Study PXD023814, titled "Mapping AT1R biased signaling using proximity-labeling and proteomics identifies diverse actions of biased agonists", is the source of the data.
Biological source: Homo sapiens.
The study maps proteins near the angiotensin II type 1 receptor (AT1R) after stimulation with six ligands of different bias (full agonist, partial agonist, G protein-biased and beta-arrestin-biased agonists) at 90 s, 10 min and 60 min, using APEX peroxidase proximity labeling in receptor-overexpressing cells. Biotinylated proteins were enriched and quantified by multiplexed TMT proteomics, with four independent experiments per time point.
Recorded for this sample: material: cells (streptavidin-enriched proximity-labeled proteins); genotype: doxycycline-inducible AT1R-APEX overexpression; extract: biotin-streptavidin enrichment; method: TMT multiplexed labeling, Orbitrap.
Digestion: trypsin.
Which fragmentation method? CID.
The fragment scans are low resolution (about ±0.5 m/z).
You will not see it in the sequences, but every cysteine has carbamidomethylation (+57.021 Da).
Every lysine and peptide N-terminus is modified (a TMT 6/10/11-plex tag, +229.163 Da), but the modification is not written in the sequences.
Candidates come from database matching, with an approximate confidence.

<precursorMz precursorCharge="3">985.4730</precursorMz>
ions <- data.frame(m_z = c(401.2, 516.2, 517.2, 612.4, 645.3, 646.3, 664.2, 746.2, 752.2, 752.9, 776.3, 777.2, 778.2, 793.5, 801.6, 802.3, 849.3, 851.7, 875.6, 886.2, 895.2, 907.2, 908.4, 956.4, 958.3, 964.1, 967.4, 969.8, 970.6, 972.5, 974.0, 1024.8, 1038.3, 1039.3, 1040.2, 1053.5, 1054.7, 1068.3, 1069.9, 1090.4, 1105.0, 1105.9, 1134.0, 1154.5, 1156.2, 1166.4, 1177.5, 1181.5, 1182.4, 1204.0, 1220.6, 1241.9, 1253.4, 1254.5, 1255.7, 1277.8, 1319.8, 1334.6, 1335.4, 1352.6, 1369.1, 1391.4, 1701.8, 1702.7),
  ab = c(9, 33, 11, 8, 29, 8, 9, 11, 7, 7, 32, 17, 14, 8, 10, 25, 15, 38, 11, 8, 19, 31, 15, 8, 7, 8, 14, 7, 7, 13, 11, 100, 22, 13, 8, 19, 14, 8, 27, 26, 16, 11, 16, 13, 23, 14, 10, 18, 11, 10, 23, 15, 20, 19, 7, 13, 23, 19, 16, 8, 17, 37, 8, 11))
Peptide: ESFANAGFTSFDVVSQMMMEDILR (prob. 99%)
Molecular formula: C126[13C]4H201N30[15N]O41S3
Calculated mass: 2953.3863 Da
Cleavages seen: 15 of 23
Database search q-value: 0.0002
Source protein: Ephrin type-B receptor 2 (EPHB2, P29323)
Protein positions: 932-955
Species: Homo sapiens
Neutral mass: 2953.397 Da
Order not shown by the fragments: E1-F3, N5-A6, G7-F8, S10-D12, I22-R24
Fragment matches: y3 401.2; y4 516.2; y5 645.3; y6 776.3; y7 907.2; y8 1038.3; y9 1166.4; y10 1253.4; y11 1352.6; y21++ 1181.5; b4 664.2; b6 849.3; b8 1053.5; b9 1154.5; b12++ 752.2; b13++ 802.3; b14 1701.8; b14++ 851.7; b15++ 895.2; b18++ 1090.4; b21++ 1277.8; y17++ or b17++ 1024.8; y11-H2O or b22++ 1334.6; y4 M+1 517.2; y6 M+1 777.2; y8 M+1 1039.3; y10 M+1 1254.5